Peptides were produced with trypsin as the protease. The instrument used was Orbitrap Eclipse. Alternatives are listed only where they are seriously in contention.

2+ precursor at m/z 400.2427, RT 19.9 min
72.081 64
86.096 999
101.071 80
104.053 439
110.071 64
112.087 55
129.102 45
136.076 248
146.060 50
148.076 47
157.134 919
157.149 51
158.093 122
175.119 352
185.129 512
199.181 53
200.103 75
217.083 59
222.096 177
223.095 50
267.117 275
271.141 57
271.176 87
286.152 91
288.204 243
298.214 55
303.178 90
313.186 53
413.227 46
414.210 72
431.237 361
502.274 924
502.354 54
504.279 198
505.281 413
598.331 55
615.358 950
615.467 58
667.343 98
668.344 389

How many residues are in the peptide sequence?
8 residues in total.

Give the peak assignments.
mz,ion
175.119,y1 +R
303.178,y3 +AG
431.237,y4 +Q
502.274,y5 +A
615.358,y6 +L
185.129,b2 +AL
298.214,b3 +L
158.093,y1-NH3
286.152,y3-NH3
413.227,y4-H2O
414.210,y4-NH3
598.331,y6-NH3
157.134,a2
200.103,AQ internal
271.141,AQA internal
313.186,LAQ internal
86.096,immonium L/I
101.071,immonium Q
112.087,immonium R-NH3

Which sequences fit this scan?
ALLAQAGR (0.99)

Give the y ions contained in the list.
y1, y3, y4, y5 and y6.